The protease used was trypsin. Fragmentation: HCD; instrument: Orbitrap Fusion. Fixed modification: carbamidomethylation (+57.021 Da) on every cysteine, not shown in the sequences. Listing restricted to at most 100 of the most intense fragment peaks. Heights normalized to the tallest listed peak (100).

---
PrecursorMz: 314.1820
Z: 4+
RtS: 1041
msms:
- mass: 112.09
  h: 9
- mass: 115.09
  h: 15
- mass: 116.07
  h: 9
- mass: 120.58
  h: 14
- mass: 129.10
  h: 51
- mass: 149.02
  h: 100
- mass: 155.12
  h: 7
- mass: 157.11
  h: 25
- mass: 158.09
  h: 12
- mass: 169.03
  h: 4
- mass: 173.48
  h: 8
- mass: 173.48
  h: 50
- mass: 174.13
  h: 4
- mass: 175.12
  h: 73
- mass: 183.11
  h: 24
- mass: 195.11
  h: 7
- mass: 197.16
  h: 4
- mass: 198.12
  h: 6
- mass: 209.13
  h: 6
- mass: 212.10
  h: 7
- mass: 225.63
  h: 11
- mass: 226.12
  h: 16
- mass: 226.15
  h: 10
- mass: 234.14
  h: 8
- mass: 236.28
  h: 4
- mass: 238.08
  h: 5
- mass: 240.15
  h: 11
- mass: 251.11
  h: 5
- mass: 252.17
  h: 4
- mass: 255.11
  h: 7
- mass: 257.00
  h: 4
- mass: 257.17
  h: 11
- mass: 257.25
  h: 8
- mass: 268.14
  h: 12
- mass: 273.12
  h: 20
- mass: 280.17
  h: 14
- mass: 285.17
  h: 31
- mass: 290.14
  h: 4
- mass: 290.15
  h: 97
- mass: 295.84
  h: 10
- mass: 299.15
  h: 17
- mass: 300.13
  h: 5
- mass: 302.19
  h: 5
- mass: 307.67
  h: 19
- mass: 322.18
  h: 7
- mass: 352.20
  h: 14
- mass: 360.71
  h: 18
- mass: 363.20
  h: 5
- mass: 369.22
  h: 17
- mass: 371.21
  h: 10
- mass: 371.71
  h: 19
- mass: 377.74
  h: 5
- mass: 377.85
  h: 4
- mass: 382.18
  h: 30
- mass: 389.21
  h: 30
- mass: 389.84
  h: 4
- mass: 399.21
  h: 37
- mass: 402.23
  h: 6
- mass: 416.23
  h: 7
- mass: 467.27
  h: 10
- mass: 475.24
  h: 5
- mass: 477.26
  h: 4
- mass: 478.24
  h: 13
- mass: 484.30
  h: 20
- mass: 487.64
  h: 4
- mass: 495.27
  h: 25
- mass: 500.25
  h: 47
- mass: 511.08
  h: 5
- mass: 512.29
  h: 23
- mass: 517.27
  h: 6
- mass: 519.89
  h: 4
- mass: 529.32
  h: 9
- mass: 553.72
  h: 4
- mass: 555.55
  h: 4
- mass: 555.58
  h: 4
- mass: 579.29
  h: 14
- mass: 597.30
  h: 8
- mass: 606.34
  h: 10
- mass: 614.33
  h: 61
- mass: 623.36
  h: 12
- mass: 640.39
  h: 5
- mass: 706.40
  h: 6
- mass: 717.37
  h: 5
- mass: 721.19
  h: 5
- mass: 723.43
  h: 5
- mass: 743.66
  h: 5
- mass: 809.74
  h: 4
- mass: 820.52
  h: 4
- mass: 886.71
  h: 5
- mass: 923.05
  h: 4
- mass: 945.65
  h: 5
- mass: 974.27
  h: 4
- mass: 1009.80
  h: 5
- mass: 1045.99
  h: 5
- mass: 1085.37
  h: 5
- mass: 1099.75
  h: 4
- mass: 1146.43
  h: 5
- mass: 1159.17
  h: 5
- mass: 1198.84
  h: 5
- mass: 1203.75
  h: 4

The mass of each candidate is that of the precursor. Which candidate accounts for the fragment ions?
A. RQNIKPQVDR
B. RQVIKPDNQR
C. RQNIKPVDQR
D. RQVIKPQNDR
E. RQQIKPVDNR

(A)
b and y ions matched: 13 for A, 2 for B, 10 for C, 3 for D and 2 for E.

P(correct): 0.99
Fragment assignments:
* 175.12 = y1
* 290.15 = y2
* 389.21 = y3
* 195.11 = y3++
* 517.27 = y4
* 614.33 = y5
* 307.67 = y5++
* 371.71 = y6++
* 285.17 = b2
* 399.21 = b3
* 512.29 = b4
* 640.39 = b5
* 369.22 = b6++
* 157.11 = y1-H2O
* 158.09 = y1-NH3
* 273.12 = y2-NH3
* 500.25 = y4-NH3
* 597.30 = y5-NH3
* 299.15 = y5-NH3++
* 363.20 = y6-NH3++
* 268.14 = b2-NH3
* 382.18 = b3-NH3
* 495.27 = b4-NH3
* 623.36 = b5-NH3
* 360.71 = b6-NH3++
* 257.17 = a2
* 371.21 = a3
* 484.30 = a4
* 198.12 = internal-PQ-CO
* 226.12 = internal-PQ
* 226.15 = internal-KP
* 112.09 = R-NH3 immonium